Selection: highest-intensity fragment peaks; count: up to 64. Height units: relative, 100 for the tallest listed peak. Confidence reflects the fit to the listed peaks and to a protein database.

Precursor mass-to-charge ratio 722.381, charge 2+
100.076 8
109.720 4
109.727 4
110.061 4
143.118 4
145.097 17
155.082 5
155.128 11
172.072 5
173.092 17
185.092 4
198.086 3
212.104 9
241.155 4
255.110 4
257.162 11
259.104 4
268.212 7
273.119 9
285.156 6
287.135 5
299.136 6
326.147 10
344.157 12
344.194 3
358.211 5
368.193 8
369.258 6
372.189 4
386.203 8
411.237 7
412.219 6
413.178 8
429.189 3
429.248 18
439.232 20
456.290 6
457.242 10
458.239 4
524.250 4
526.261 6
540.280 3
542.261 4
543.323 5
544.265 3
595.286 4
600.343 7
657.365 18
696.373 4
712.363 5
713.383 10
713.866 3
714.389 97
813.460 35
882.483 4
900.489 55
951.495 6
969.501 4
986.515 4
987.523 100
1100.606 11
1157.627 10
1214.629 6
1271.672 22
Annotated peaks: 155.128: y1; 268.212: y2; 369.258: y3; 456.290: y4; 543.323: y5; 600.343: y6; 657.365: y7; 714.389: y8; 813.460: y9; 900.489: y10; 987.523: y11; 1100.606: y12; 1157.627: y13; 1271.672: y15; 173.092: b2; 287.135: b4; 344.157: b5; 457.242: b6; 696.373: y8-H2O; 882.483: y10-H2O; 155.082: b2-H2O; 212.104: b3-H2O; 326.147: b5-H2O; 439.232: b6-H2O; 526.261: b7-H2O; 712.363: b9-H2O; 145.097: a2; 429.248: a6; 713.383: prec-H2O++; 713.866: prec-NH3++; 172.072: int. GGG; 259.104: int. GGGS; 273.119: int. TGGG; 285.156: int. GGGL
ID: ATGGGLSSVGGGSSTIK[+8.0142] 99%
Intensity explained: 79% | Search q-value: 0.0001 | From protein: Keratin, type II cytoskeletal 6B (KRT6B, P04259) | Position in protein: 534-550

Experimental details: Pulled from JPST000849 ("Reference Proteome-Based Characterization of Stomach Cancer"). Origin (species): Homo sapiens. Experimental condition: strain: MKN-74; material: cells; health: stomach cancer; fraction: fraction 7. Digestion of the proteins employed trypsin. Spectra from Q Exactive, fragmentation method HCD.